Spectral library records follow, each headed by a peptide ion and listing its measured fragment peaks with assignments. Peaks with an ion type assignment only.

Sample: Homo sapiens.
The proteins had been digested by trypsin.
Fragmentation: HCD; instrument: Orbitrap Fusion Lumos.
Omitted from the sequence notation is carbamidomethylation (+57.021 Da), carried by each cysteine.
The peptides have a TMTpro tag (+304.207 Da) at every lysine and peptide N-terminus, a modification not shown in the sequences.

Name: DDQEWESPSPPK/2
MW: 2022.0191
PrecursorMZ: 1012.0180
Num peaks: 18
420.24 82 b1
451.32 308 y1
535.27 344 b2
548.37 198 y2
645.43 999 y3
663.33 177 b3
732.46 107 y4
792.37 151 b4
829.51 351 y5
916.54 209 y6
978.45 189 b5
1045.58 72 y7
1107.49 292 b6
1108.49 299 b6+i
1176.51 69 b7-H2O
1177.52 83 b7-H2O+i
1194.52 157 b7
1378.61 95 b9
Confidence: 99%

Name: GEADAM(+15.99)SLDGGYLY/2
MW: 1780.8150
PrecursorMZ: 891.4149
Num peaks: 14
136.08 629 Imm-Y
295.16 198 y2
491.28 130 b2
562.32 201 b3
677.34 634 b4
748.38 999 b5
831.42 171 b6-CH4SO
895.41 623 b6
964.44 424 b7-H2O
982.45 446 b7
1146.56 133 b9-CH4SO
1210.56 166 b9
1260.60 163 b11-CH4SO
1324.60 321 b11
Confidence: 99%